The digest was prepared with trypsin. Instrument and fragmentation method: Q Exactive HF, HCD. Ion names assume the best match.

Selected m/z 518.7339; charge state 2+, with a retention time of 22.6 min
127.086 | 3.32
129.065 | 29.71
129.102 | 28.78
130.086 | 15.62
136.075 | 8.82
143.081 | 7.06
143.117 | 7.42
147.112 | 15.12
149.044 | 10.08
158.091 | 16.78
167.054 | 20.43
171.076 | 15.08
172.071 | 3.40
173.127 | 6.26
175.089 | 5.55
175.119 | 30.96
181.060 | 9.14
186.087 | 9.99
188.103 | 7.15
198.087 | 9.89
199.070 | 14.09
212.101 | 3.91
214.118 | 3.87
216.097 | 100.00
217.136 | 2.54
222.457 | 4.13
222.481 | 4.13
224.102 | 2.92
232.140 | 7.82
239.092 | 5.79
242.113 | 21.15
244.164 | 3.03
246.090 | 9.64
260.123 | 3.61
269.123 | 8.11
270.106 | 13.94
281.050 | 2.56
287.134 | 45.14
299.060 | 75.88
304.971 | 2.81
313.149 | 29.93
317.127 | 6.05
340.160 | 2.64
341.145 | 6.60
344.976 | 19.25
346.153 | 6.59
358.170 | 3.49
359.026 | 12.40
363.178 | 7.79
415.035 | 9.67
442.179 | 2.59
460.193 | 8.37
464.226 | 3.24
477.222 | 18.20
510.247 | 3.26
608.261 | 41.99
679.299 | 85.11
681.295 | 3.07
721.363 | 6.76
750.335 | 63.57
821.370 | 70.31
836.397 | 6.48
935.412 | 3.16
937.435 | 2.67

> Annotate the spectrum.
mz,ion
143.081,int(AA)
158.091,y1-17
175.119,y1
186.087,int(NA)
188.103,a2
198.087,b2-18
199.070,b2-17
214.118,int(AAA)
216.097,b2
232.140,y2
246.090,int(MN)
269.123,b3-18
270.106,b3-17
287.134,b3
317.127,int(AMN)
341.145,b4-17
346.153,y3-17
358.170,b4
363.178,y3
460.193,y4-17
477.222,y4
608.261,y5
679.299,y6
750.335,y7
821.370,y8
935.412,y9

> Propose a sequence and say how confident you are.
TNAAAMNMGR
P(correct): 99%

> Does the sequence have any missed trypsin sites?
No, none.

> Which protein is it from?
La-related protein 4 (Larp4, Q8BWW4), residues 354 to 363.

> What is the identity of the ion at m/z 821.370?
m/z 821.370 represents y8, namely the last 8 residues (AAAMNMGR), charge 1+.

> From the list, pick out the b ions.
b2, b3 and b4.